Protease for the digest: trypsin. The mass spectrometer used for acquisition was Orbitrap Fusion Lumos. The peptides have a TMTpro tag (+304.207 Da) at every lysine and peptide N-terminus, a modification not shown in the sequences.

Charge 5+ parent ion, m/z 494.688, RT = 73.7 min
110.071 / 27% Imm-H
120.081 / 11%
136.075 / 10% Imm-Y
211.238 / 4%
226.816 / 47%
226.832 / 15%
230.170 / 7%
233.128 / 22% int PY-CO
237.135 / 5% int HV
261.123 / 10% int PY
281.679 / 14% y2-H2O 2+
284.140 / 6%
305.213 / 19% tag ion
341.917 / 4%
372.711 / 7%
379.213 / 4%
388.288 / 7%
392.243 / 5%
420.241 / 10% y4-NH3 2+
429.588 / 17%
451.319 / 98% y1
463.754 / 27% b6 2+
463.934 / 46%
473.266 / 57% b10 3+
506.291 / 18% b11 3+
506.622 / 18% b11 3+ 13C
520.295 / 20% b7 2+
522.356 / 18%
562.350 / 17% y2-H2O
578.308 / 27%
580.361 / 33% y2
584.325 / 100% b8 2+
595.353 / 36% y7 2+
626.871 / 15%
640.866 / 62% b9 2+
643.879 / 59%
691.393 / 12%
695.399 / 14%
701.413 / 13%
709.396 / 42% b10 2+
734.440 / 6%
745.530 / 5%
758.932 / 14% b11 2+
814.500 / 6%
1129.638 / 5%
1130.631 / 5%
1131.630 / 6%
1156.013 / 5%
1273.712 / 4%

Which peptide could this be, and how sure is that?
IGQAHDIQIHVPYLEK
Chance of being right: 99%
Close rivals: none

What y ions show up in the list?
y1, y2 and y7.